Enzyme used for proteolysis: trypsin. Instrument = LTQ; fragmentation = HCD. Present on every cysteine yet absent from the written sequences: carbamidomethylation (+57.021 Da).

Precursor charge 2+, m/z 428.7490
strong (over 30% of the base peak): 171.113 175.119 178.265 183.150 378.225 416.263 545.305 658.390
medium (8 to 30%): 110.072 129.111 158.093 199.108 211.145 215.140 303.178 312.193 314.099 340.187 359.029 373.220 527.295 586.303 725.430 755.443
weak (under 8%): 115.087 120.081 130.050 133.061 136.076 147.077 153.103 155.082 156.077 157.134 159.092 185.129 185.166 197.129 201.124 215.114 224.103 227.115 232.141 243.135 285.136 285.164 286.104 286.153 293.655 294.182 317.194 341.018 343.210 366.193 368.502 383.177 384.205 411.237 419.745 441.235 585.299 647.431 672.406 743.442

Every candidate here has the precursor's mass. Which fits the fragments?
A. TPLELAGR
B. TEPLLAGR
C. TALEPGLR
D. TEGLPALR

Option A, TPLELAGR.

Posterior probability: 0.99
Ions assigned:
157.134 → internal LA-CO
158.093 → y1-NH3+
171.113 → a2+
175.119 → y1+
183.150 → internal PL-CO
185.129 → internal LA
199.108 → b2+
211.145 → internal PL
215.114 → y2-NH3+
215.140 → internal LE-CO
232.141 → y2+
243.135 → internal LE
286.153 → y3-NH3+
294.182 → b3-H2O+
303.178 → y3+
312.193 → b3+
340.187 → internal PLE
378.225 → y7++
416.263 → y4+
419.745 → precursor-H2O++
441.235 → b4+
527.295 → y5-H2O+
545.305 → y5+
658.390 → y6+
755.443 → y7+